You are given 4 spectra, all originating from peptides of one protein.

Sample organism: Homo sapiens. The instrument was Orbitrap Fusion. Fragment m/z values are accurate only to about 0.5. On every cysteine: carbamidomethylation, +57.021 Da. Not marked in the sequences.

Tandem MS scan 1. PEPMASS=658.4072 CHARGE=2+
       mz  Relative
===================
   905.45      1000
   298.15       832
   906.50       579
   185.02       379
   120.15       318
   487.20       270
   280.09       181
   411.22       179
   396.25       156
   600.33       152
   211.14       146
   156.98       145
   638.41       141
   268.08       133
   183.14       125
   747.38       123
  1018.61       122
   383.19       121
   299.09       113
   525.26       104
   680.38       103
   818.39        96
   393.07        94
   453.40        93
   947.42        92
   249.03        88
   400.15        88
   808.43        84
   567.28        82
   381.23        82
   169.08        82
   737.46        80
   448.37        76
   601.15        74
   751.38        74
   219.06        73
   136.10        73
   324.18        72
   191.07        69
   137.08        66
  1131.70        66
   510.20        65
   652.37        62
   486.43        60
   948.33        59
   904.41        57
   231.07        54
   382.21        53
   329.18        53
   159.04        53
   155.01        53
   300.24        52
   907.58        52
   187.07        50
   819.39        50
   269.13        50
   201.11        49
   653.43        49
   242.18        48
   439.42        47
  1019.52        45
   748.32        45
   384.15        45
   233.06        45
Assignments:
155.01  y(1) +K[Label:13C(6)15N(2)]
396.25  y(4) +GLA
525.26  y(5) +E
638.41  y(6) +L
737.46  y(7) +V
808.43  y(8) +A
905.45  y(9) +P
453.40  y(9)++
1018.61  y(10) +L
1131.70  y(11) +L
185.02  b(2) +SP
298.15  b(3) +L
411.22  b(4) +L
280.09  b(3)-H2O
393.07  b(4)-H2O
156.98  a(2)
383.19  a(4)
906.50  y(9) isotope
1019.52  y(10) isotope
Proposed peptide: SPLLPAVLEGLAK[Label:13C(6)15N(2)]
Conf.: 0.99

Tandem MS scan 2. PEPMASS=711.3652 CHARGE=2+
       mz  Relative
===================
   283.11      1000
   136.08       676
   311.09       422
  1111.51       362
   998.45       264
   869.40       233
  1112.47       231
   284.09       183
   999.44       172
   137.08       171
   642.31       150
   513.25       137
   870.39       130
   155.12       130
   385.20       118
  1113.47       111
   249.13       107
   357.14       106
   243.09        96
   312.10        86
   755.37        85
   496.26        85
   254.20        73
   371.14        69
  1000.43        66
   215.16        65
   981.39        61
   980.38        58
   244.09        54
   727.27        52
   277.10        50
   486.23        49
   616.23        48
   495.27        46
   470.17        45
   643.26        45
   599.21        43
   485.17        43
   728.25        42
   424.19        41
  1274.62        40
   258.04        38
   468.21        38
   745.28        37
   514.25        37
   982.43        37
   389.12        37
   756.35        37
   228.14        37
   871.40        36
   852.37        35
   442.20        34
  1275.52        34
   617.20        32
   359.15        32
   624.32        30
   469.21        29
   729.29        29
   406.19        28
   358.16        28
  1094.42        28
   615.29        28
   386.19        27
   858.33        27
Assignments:
155.12  y(1) +K[Label:13C(6)15N(2)]
254.20  y(2) +V
385.20  y(3) +M
513.25  y(4) +Q
642.31  y(5) +E
755.37  y(6) +L
869.40  y(7) +N
998.45  y(8) +E
1111.51  y(9) +L
1274.62  y(10) +Y
311.09  b(2) +FY
424.19  b(3) +L
495.27  y(4)-H2O
496.26  y(4)-NH3
624.32  y(5)-H2O
852.37  y(7)-NH3
980.38  y(8)-H2O
981.39  y(8)-NH3
406.19  b(3)-H2O
283.11  a(2)
136.08  Imm-Y
386.19  y(3) isotope
514.25  y(4) isotope
643.26  y(5) isotope
756.35  y(6) isotope
870.39  y(7) isotope
982.43  y(8)-NH3 isotope
999.44  y(8) isotope
1112.47  y(9) isotope
1275.52  y(10) isotope
Proposed peptide: FYLENLEQMVK[Label:13C(6)15N(2)]
Conf.: 0.99

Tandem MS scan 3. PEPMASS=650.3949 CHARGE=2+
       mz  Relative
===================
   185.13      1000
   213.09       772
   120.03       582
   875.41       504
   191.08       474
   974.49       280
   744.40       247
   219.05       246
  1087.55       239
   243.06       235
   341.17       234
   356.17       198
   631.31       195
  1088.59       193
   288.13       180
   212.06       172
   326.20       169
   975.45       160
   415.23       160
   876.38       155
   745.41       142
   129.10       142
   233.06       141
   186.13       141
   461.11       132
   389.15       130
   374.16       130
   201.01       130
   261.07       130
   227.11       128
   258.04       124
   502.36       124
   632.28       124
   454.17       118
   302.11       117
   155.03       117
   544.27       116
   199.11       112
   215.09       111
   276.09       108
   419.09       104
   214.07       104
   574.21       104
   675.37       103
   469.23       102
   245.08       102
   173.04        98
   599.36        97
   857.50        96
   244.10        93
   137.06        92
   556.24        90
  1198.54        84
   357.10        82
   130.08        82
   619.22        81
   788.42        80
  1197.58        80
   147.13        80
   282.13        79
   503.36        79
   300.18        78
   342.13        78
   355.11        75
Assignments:
155.03  y(1) +K[Label:13C(6)15N(2)]
302.11  y(2) +F
415.23  y(3) +L
544.27  y(4) +E
675.37  y(5) +M
788.42  y(6) +L
875.41  y(7) +S
974.49  y(8) +V
1087.55  y(9) +I
213.09  b(2) +LV
326.20  b(3) +I
137.06  y(1)-H2O
185.13  a(2)
857.50  a(8) or y(7)-H2O
120.03  Imm-F
876.38  y(7) isotope
975.45  y(8) isotope
1088.59  y(9) isotope
Proposed peptide: LVIVSLMELFK[Label:13C(6)15N(2)]
Conf.: 0.99

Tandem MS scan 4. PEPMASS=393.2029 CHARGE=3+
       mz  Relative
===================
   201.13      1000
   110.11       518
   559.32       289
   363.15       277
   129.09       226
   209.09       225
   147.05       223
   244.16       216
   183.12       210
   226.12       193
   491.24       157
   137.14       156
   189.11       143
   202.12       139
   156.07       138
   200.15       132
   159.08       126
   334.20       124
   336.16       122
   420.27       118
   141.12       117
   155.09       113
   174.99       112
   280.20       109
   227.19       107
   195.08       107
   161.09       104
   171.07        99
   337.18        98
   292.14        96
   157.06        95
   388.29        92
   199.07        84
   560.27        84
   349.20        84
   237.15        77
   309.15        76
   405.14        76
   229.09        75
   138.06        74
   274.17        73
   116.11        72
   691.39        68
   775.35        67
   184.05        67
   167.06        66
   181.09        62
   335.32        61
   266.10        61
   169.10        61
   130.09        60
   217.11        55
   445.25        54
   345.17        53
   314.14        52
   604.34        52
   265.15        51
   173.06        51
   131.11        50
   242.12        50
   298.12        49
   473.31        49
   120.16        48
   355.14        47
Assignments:
155.09  y(1) +K[Label:13C(6)15N(2)]
226.12  y(2) +A
363.15  y(3) +H
559.32  y(5) +PV
280.20  y(5)++
775.35  y(7) +SE
388.29  y(7)++
229.09  b(2) +DL
137.14  y(1)-H2O
209.09  y(2)-NH3
445.25  y(4)-NH3
298.12  b(3)-H2O
201.13  a(2)
110.11  Imm-H
560.27  y(5) isotope
Proposed peptide: DLSSSEPVHAK[Label:13C(6)15N(2)]
Conf.: 0.99

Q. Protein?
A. Nucleolar complex protein 3 homolog (NOC3L, Q8WTT2).

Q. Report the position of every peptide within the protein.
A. DLSSSEPVHAK (113-123), LVIVSLMELFK (257-267), FYLENLEQMVK (307-317), SPLLPAVLEGLAK (512-524).

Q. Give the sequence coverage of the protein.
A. The sequence coverage is 46 of 800 residues, equal to 6%.